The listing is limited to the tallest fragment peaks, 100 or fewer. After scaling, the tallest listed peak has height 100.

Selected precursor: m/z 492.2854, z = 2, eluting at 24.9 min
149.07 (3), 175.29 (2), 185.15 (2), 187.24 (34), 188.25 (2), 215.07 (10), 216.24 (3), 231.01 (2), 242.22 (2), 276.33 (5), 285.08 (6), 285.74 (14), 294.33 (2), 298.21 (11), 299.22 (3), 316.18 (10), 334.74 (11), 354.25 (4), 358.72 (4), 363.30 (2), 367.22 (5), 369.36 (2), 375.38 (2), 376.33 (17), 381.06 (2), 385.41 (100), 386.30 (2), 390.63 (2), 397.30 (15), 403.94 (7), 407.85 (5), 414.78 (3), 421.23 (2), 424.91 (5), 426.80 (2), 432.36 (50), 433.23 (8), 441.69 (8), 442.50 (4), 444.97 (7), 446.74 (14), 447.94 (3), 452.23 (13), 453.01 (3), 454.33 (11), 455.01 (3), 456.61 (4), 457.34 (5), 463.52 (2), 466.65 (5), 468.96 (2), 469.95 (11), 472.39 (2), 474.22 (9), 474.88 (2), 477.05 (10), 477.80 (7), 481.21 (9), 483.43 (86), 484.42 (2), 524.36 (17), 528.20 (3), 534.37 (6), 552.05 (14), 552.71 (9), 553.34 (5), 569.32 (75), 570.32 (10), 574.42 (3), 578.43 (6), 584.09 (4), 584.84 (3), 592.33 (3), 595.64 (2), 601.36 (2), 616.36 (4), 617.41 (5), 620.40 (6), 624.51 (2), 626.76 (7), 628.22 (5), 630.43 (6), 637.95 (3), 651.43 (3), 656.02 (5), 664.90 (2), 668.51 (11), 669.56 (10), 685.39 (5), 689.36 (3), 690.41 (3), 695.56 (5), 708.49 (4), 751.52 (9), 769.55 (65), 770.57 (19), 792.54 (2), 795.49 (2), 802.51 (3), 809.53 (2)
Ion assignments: {"y4": 432.36, "y5": 569.32, "y6": 668.51, "y6 2+": 334.74, "y7": 769.55, "y7 2+": 385.41, "b2": 215.07, "b3": 316.18, "b7": 708.49, "b8": 809.53, "y7-H2O": 751.52, "b3-H2O": 298.21, "b4-H2O": 397.30, "b5-H2O": 534.37, "a2": 187.24, "a5": 524.36, "precursor-H2O 2+": 483.43, "y4 13C": 433.23, "y5 13C": 570.32, "y7 13C": 770.57}
Peptide: TLTVHGVTR
Certainty: almost certain
Competing matches: n/a
Molecular formula: C42H74N14O13; Theoretical neutral mass: 982.5560 Da; Share of listed intensity explained: 59%; Backbone bonds with an ion: 6 of 8; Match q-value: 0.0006

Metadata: The sample comes from Canis lupus familiaris. Sample conditions: treatment: GST-galectin 8 pull-down; extract: apical biotinylation and two-step affinity purification. Protease: trypsin. Acquisition: CID on LTQ Orbitrap Elite. Fragment tolerance: 0.5 m/z.